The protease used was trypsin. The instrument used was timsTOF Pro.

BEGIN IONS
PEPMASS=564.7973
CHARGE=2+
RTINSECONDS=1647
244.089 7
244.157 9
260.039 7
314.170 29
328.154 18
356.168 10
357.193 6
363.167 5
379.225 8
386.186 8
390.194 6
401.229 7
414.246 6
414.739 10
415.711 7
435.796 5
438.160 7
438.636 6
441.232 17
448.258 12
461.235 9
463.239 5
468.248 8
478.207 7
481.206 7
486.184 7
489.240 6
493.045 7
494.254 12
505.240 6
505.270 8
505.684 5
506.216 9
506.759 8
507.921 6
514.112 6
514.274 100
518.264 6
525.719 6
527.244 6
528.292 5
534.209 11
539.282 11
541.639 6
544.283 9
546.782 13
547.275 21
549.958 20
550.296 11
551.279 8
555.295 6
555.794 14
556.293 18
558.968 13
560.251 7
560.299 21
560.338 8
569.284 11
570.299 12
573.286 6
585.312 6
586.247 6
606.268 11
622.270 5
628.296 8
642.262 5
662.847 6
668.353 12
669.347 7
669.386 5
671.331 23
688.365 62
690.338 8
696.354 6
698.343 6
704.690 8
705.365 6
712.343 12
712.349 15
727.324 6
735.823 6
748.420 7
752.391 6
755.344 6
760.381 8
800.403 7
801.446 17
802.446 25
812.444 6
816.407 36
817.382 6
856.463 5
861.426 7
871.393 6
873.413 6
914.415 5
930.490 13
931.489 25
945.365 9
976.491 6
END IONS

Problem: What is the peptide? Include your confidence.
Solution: TPEIQVEGGAK
Posterior probability: 99%

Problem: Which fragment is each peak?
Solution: 514.27 (y10++), 688.37 (y7+), 671.33 (y7-NH3+), 560.30 (y6+), 556.29 (precursor-NH3++), 328.15 (b3+), 801.45 (y8+), 441.23 (b4+), 555.79 (precursor-H2O++), 930.49 (y9+), 668.35 (b6+), 569.28 (b5+), 461.24 (y5+), 468.25 (internal-PEIQ), 505.27 (y10-H2O++), 551.28 (b5-H2O+), 401.23 (y8++), 696.35 (internal-PEIQVE)

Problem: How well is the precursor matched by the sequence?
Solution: Since the calculated m/z is 564.7984, the error works out to -2.0 ppm.

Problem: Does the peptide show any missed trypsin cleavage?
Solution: The peptide contains none.